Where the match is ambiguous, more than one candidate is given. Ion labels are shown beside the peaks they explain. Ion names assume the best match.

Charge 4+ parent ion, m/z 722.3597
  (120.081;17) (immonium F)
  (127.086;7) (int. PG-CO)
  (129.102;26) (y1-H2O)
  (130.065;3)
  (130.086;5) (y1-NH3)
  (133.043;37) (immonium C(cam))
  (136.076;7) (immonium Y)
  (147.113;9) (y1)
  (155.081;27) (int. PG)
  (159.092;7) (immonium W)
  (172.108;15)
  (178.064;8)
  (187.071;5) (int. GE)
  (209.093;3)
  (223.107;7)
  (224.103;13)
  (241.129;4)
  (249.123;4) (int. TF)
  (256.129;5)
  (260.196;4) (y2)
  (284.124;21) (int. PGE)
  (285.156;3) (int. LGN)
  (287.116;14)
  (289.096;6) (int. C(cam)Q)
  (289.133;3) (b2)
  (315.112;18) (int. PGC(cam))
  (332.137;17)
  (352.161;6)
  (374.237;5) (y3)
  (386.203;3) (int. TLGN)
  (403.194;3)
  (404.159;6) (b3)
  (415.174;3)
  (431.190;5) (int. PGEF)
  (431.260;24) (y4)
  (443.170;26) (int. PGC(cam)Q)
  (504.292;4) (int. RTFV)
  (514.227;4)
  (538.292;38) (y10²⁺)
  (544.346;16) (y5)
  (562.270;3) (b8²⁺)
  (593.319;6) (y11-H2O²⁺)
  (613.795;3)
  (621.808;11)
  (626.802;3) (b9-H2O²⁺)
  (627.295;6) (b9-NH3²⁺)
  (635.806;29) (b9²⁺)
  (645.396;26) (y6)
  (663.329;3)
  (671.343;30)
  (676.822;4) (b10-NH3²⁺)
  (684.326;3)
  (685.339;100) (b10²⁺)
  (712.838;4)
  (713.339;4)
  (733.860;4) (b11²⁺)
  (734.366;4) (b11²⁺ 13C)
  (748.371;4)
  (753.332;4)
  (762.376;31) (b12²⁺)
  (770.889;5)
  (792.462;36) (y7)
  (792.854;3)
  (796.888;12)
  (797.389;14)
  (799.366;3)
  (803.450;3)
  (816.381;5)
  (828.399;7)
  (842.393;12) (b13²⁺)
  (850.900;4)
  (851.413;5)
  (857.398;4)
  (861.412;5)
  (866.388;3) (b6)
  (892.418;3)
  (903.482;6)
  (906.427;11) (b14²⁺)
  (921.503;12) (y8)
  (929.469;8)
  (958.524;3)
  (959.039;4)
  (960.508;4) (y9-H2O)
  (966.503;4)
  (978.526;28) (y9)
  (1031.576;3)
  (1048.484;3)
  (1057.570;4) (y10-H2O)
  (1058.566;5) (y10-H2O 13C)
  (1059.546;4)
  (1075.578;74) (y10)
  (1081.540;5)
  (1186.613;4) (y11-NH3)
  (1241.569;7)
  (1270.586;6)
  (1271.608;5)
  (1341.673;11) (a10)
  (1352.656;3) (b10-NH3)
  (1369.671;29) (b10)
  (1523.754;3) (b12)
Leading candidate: KC(cam)DYWIRTFVPGC(cam)QPGEFTLGNIK
Conf.: 99%
Next best: -
Modified residues: carbamidomethylation on C2 and carbamidomethylation on C13 | Theoretical neutral mass: 2885.3993 Da | Explained intensity: 72% | Backbone bonds with an ion: 19 of 23 | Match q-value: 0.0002 | From protein: Neutrophil gelatinase-associated lipocalin (LCN2, P80188) | Residues: 95-118 | Species: Homo sapiens | Neutral mass: 2885.410 Da | Order not fixed by the main ion series: K1-C2, Y4-I6, R7-T8

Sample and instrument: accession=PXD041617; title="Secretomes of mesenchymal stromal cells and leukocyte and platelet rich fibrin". The specimen is from Homo sapiens. Recorded for this sample: material: L-PRF conditioned medium; extract: conditioned medium, 3 kDa ultrafiltration. Protease for the digest: trypsin. Instrument: LTQ Orbitrap Elite; fragmentation: HCD.